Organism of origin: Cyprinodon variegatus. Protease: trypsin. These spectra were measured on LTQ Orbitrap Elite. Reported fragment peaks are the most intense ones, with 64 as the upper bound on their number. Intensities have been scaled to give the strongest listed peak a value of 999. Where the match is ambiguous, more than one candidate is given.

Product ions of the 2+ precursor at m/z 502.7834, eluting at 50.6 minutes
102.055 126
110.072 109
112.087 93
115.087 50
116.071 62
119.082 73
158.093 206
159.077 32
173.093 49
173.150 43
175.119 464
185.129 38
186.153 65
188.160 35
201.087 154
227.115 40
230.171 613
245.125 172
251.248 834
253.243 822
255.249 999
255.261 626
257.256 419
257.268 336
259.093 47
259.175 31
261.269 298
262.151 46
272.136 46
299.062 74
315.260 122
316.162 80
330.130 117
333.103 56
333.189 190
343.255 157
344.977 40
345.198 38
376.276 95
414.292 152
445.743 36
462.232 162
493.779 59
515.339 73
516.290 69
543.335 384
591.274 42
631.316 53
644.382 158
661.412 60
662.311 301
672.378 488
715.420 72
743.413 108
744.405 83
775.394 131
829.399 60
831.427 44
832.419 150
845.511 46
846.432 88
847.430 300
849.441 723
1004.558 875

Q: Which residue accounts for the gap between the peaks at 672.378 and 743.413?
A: Measured gap 71.035 versus residue mass 71.037: a match to alanine (A).

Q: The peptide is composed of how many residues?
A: The peptide has 7 residues.

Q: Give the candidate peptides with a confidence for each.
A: [TMT6plex]-LAEEASR, 0.99

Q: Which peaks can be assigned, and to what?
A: 175.119: y1 +R; 262.151: y2 +S; 333.189: y3 +A; 462.232: y4 +E; 591.274: y5 +E; 662.311: y6 +A; 343.255: b1 +[TMT6plex]-L; 414.292: b2 +A; 543.335: b3 +E; 672.378: b4 +E; 743.413: b5 +A; 158.093: y1-NH3; 245.125: y2-NH3; 316.162: y3-NH3; 315.260: a1; 515.339: a3; 644.382: a4; 715.420: a5; 493.779: precursor-H2O(2+); 1004.558: precursor; 330.130: int AEE; 102.055: immonium E; 112.087: immonium R-NH3; 230.171: intact tag

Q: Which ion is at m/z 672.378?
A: m/z: 672.378 | Ion: b4 | Description: the first 4 residues (LAEE), charge 1+

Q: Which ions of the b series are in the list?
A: b1, b2, b3, b4 and b5.

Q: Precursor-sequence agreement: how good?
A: From the calculated m/z, 502.7823, an error of +2.1 ppm follows.

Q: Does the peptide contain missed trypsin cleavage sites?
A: None.